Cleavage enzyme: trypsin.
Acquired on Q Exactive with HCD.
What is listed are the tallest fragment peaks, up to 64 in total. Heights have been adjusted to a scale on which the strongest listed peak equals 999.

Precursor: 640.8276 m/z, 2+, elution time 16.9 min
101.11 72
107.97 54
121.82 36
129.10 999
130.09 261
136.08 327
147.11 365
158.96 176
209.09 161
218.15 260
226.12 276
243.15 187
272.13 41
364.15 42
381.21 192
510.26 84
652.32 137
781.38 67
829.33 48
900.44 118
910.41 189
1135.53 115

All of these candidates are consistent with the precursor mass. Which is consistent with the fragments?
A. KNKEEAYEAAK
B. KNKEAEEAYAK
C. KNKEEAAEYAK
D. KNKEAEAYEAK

Candidate C. b and y ion matches: 6 for A, 7 for B, 9 for C and 6 for D.

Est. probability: 0.99
Peak identities: y1 +K 147.11; y2 +A 218.15; y3 +Y 381.21; y4 +E 510.26; y6 +AA 652.32; y7 +E 781.38; y8 +E 910.41; b2 +KN 243.15; b8 900.44; y1-18 129.10; y1-17 130.09; y10-17 1135.53; b2-17 226.12; a1 101.11; internal-AEY 364.15; immonium Y 136.08